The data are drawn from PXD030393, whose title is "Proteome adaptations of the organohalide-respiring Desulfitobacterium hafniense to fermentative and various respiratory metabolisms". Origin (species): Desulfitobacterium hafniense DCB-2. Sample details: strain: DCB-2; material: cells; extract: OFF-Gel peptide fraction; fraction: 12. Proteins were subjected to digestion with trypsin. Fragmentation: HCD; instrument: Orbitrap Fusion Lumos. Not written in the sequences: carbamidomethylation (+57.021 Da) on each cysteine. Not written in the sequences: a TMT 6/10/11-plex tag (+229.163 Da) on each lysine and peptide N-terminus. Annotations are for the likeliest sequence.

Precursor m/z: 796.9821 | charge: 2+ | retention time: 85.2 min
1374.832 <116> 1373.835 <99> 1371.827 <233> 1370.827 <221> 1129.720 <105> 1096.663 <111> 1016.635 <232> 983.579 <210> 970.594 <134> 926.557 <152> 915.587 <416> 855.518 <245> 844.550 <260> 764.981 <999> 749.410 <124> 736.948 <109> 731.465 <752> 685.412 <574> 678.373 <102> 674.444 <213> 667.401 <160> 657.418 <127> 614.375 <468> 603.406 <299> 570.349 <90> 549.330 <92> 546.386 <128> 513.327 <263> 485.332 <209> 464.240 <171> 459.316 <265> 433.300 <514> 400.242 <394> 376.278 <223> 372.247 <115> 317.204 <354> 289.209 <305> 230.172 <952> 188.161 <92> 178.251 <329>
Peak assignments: 376.278: y1 +K, 433.300: y2 +G, 546.386: y3 +I, 603.406: y4 +G, 674.444: y5 +A, 731.465: y6 +G, 844.550: y7 +I, 915.587: y8 +A, 1016.635: y9 +T, 1129.720: y10 +I, 317.204: b1 +S, 464.240: b2 +M(+15.99), 678.373: b4 +IT, 749.410: b5 +A, 657.418: y5-NH3, 400.242: b2-CH4SO, 513.327: b3-CH4SO, 614.375: b4-CH4SO, 685.412: b5-CH4SO, 855.518: b7-CH4SO, 926.557: b8-CH4SO, 983.579: b9-CH4SO, 1096.663: b10-CH4SO, 289.209: a1, 549.330: a3, 764.981: prec-CH4SO^2+, 230.172: whole tag
ID: SM(+15.99)ITAIGAGIGK
Probability correct: 0.99
Close rivals: none close
Calculated mass: 1591.9373 Da
Precursor error: +7.7 ppm
Backbone bonds with an ion: 11 of 11
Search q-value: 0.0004
Source protein: DNA topoisomerase (ATP-hydrolyzing) (Dhaf_2676, B8FW90)
Position in protein: 474-485
Species: Desulfitobacterium hafniense
Neutral mass: 1591.950 Da